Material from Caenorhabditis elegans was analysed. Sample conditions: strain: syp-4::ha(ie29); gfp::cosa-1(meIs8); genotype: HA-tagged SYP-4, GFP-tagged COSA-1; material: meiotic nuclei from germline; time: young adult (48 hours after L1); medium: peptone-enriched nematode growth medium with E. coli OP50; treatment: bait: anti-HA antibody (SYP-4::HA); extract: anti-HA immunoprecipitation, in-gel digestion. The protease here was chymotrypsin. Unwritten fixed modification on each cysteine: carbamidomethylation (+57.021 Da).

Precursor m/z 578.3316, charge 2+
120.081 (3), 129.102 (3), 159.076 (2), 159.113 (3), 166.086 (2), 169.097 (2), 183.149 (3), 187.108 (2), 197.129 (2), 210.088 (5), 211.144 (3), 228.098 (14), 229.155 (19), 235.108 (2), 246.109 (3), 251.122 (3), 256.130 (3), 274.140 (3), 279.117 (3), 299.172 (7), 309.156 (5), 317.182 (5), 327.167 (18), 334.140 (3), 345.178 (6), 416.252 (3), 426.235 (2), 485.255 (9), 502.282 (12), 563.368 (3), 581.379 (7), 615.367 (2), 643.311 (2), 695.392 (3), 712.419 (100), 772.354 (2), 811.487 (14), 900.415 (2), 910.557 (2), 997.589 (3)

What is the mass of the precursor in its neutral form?
With 1.00728 as the proton mass, (m/z − 1.00728) × 2 = 1154.649 Da.

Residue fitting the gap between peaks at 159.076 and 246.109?
gap=87.033; residue=serine (S); residue mass=87.032

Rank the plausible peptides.
ASSVVPLPVRM, 99%

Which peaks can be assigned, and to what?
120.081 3 unassigned
129.102 3 unassigned
159.076 2 b_2
159.113 3 int. SV-CO
166.086 2 unassigned
169.097 2 int. SV-H2O
183.149 3 int. PL-CO
187.108 2 int. SV
197.129 2 int. VP
210.088 5 unassigned
211.144 3 int. PL
228.098 14 b_3-H2O
229.155 19 unassigned
235.108 2 unassigned
246.109 3 b_3
251.122 3 unassigned
256.130 3 int. SSV-H2O
274.140 3 int. SSV
279.117 3 unassigned
299.172 7 unassigned
309.156 5 unassigned
317.182 5 a_4
327.167 18 b_4-H2O
334.140 3 unassigned
345.178 6 b_4
416.252 3 unassigned
426.235 2 b_5-H2O
485.255 9 y_4-NH3
502.282 12 y_4
563.368 3 int. PLPVR
581.379 7 unassigned
615.367 2 y_5
643.311 2 unassigned
695.392 3 y_6-NH3
712.419 100 y_6
772.354 2 unassigned
811.487 14 y_7
900.415 2 unassigned
910.557 2 y_8
997.589 3 y_9

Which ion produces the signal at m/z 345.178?
It is b_4 at m/z 345.178: the first 4 residues (ASSV), charge 1+.